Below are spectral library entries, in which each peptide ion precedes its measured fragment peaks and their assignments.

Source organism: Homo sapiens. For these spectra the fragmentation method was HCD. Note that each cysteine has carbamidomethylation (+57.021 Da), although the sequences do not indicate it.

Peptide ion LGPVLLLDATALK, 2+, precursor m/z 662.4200
129.103 9 y1-H2O
147.113 9 y1
155.082 9 GP internal
169.134 61 PV-CO internal
175.119 8
183.114 7
197.129 40 PV internal
226.155 7
254.151 24 GPV internal
260.198 11 y2
268.166 7 b3
310.214 21 PVL internal
339.239 43 a4
343.162 19
359.157 8 DATA internal
367.235 32 b4
432.281 7 y4
435.296 10
452.325 26 a5
472.242 7
480.320 27 b5
503.320 19 y5
577.361 35 y11 2+
585.322 11
593.403 8 b6
618.344 43 y6
642.865 17
676.168 7
700.377 11
700.883 21
731.434 74 y7
764.903 32
810.451 8
844.517 89 y8
878.954 25
879.470 28
957.596 100 y9
987.786 7
1056.665 25 y10
1154.711 7
How sure: confident, 99%

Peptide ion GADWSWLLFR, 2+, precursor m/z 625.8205
120.081 2 imm(F)
129.066 17 b2
130.066 12
132.081 7
158.093 2 y1-NH3
159.092 59 imm(W)
159.105 2
175.120 17 y1
187.087 5
244.093 18 b3
246.124 2 WS-CO internal
274.119 27 WS internal
284.103 6
302.115 11 DW internal
305.161 7 y2-NH3
322.188 23 y2
331.125 4
371.137 2
385.152 2
387.203 5 SWL internal
402.179 11 a4
418.247 2 y3-NH3
430.174 3 b4
435.271 26 y3
442.185 2
482.273 2
489.213 2 a5
499.197 2 b5-H2O
500.286 2 SWLL internal
517.207 4 b5
548.358 36 y4
616.817 2 parent-H2O 2+
734.435 56 y5
804.450 2 y6-NH3
821.469 100 y6
956.566 2
1007.548 20 y7
1104.562 2 y8-H2O
1122.580 14 y8
1123.569 10
How sure: confident, 99%